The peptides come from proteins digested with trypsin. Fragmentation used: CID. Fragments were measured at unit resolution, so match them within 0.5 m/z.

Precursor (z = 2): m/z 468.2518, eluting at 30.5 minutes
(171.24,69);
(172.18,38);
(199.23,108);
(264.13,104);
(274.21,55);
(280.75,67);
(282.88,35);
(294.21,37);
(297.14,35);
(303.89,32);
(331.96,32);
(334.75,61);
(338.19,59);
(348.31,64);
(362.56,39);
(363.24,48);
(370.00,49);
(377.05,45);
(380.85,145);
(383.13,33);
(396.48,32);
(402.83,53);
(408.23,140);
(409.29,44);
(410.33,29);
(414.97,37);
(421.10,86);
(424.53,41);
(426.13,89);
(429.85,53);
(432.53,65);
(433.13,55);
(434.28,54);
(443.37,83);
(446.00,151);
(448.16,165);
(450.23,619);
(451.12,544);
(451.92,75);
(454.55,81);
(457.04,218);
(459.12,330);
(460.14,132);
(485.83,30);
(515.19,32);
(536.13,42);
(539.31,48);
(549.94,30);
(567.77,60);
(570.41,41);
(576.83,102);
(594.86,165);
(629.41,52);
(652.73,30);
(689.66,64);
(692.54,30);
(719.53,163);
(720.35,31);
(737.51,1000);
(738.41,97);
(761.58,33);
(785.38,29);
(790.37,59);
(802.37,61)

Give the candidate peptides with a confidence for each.
VVNSDFVR, 0.95

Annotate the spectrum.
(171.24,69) a2;
(172.18,38) none;
(199.23,108) b2;
(264.13,104) none;
(274.21,55) y2;
(280.75,67) none;
(282.88,35) none;
(294.21,37) none;
(297.14,35) none;
(303.89,32) none;
(331.96,32) none;
(334.75,61) none;
(338.19,59) none;
(348.31,64) none;
(362.56,39) none;
(363.24,48) none;
(370.00,49) none;
(377.05,45) none;
(380.85,145) none;
(383.13,33) none;
(396.48,32) none;
(402.83,53) none;
(408.23,140) none;
(409.29,44) none;
(410.33,29) none;
(414.97,37) none;
(421.10,86) y3;
(424.53,41) none;
(426.13,89) none;
(429.85,53) none;
(432.53,65) none;
(433.13,55) none;
(434.28,54) none;
(443.37,83) none;
(446.00,151) none;
(448.16,165) none;
(450.23,619) none;
(451.12,544) none;
(451.92,75) none;
(454.55,81) none;
(457.04,218) none;
(459.12,330) precursor-H2O 2+;
(460.14,132) none;
(485.83,30) none;
(515.19,32) b5;
(536.13,42) none;
(539.31,48) none;
(549.94,30) none;
(567.77,60) none;
(570.41,41) none;
(576.83,102) none;
(594.86,165) none;
(629.41,52) none;
(652.73,30) none;
(689.66,64) none;
(692.54,30) none;
(719.53,163) y6-H2O;
(720.35,31) none;
(737.51,1000) y6;
(738.41,97) y6 M+1;
(761.58,33) b7;
(785.38,29) none;
(790.37,59) none;
(802.37,61) none

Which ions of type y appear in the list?
y2, y3 and y6.

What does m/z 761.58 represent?
m/z: 761.58 | Ion: b7 | Description: the first 7 residues (VVNSDFV), charge 1+